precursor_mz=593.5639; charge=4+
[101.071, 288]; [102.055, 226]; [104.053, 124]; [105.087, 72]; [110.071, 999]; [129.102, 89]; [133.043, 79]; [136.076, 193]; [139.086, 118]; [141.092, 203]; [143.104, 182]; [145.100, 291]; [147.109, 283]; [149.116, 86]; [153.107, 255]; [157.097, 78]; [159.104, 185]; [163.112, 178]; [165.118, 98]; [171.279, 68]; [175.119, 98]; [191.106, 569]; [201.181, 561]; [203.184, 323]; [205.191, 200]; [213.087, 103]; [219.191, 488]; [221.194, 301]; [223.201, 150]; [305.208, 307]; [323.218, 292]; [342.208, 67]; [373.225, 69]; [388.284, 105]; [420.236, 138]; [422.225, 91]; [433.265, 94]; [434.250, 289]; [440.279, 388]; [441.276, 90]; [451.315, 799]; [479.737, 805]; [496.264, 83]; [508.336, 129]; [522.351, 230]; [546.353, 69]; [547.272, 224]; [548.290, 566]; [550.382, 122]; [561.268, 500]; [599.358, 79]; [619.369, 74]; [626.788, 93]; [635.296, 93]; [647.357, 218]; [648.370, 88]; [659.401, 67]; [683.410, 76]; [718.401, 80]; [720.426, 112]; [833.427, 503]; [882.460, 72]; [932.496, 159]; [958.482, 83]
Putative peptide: [iTRAQ8plex]-QLHC[Carbamidomethyl]DYMQQLAEVK[iTRAQ8plex]
Confidence in the match: 0.99
Calculated mass: 2370.2285 Da
Cleavages seen: 9 of 13
Precursor neutral mass: 2370.226 Da
Residues whose order the peaks leave open: Q8-E12
Peaks accounted for: 101.071 [Imm-Q] | 102.055 [Imm-E] | 104.053 [Imm-M] | 110.071 [Imm-H] | 133.043 [Imm-C(cam)] | 136.076 [Imm-Y] | 342.208 [b3++] | 422.225 [b4++] | 433.265 [b1+] | 451.315 [y1+] | 479.737 [b5++] | 546.353 [b2+] | 550.382 [y2+] | 561.268 [b6++] | 626.788 [b7++] | 683.410 [b3+]

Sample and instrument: In terms of species, the sample is from Capra hircus. Recorded for this sample: strain: Anhui white goat; material: ovary; itraq mix: prepubertal and pubertal ovaries. Cleaved with trypsin. Instrument for these spectra: Q Exactive HF.